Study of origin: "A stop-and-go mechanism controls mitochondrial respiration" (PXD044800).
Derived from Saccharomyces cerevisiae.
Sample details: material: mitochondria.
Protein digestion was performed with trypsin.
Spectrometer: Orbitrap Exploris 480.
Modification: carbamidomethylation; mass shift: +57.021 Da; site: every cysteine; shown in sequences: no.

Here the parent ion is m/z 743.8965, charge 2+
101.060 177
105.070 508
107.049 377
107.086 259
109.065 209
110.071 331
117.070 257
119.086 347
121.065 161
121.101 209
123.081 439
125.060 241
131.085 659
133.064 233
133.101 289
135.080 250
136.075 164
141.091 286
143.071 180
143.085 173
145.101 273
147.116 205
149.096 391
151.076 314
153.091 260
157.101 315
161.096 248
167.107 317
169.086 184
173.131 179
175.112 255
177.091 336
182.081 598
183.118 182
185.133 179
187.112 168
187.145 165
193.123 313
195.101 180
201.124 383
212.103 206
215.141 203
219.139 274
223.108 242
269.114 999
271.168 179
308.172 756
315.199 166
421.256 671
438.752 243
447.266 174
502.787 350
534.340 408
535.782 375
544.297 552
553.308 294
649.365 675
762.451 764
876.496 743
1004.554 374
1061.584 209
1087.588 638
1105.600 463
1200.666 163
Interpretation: GIHIIDLNQTLSY, confident
Mods: none
Molecular formula: C67H107N17O21
Matched intensity: 46%
Backbone bonds with an ion: 10 of 12
Organism: Saccharomyces cerevisiae
Specificity: one end was not made by the enzyme
Fragment matches: y1 at 182.081, y2 at 269.114, b3 at 308.172, b4 at 421.256, b5 at 534.340, b6 at 649.365, b7 at 762.451, b8 at 876.496, b8^2+ at 438.752, b9 at 1004.554, b10 at 1105.600, b10^2+ at 553.308, b10-18 at 1087.588, b10-18^2+ at 544.297, b11-18 at 1200.666, internal-LS-28 at 173.131, internal-TL-28 at 187.145, internal-LS at 201.124, internal-TL at 215.141, Imm-H at 110.071, Imm-Y at 136.075